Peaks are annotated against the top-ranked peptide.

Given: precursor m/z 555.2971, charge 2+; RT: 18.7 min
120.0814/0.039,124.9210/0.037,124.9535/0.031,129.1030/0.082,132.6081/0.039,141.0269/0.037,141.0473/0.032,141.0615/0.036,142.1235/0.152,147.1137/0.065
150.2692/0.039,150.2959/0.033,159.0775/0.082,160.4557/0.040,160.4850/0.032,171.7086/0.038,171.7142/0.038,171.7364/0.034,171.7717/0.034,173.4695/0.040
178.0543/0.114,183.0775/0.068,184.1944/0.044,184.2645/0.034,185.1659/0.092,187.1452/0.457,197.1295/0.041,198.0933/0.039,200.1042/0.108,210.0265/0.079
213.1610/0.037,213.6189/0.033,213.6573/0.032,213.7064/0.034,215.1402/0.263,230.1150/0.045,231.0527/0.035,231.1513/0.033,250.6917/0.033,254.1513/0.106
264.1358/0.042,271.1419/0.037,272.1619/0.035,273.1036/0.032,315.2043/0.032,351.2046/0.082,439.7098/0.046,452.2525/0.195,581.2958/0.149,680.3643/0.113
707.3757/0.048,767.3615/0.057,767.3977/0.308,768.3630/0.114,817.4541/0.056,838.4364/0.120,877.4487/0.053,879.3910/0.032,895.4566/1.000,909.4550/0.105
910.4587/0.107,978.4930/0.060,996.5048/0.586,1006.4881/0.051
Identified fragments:
147.11  y1
351.20  y3
452.25  y4
581.30  y5
680.36  y6
767.40  y7
838.44  y8
895.46  y9
996.50  y10
215.14  b2
272.16  b3
129.10  y1-H2O
877.45  y9-H2O
978.49  y10-H2O
197.13  b2-H2O
254.15  b3-H2O
187.15  a2
159.08  internal TG
230.12  internal TGA
120.08  imm(F)
Top hit: ITGASVETGFK - very strong
Molecular formula: C49H80N12O17
Monoisotopic mass: 1108.5764 Da
Mass error: +2.9 ppm
Matched intensity: 63%
Bonds covered: 9 of 10
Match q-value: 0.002
Precursor neutral mass: 1108.580 Da
Specificity: one end was not made by the enzyme

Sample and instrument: Sample origin: Candidatus Kuenenia stuttgartensis. Sample details: run type: fraction series; strain: CSTR1; material: cell extract; extract: size exclusion fraction F18 (0.5 mL); fraction: F18. The protease used was trypsin. Acquired on Orbitrap Fusion with HCD.